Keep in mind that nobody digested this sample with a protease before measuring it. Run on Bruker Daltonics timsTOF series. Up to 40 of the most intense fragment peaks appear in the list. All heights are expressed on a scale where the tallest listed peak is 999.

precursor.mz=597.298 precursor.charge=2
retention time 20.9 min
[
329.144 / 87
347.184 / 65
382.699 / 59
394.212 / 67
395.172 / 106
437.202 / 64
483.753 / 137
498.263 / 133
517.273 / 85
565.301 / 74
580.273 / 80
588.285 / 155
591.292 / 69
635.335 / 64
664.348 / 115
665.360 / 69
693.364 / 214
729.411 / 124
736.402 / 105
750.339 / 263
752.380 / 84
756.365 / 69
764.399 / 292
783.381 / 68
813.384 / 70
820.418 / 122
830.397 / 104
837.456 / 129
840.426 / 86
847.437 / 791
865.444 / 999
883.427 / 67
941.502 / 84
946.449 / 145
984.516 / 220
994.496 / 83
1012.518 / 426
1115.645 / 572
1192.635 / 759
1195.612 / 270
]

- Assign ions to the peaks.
  865.444 [b8] | 847.437 [b8-H2O] | 1012.518 [b9] | 764.399 [b7] | 984.516 [a9] | 693.364 [b6] | 588.285 [p-H2O++] | 498.263 [b9-NH3++] | 837.456 [a8] | 736.402 [a7] | 329.144 [y2] | 994.496 [b9-H2O] | 580.273 [b5] | 665.360 [a6] | 394.212 [b3] | 347.184 [b6++] | 382.699 [b7++]

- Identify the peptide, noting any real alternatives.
  - KQHEGLATFY, probability 99%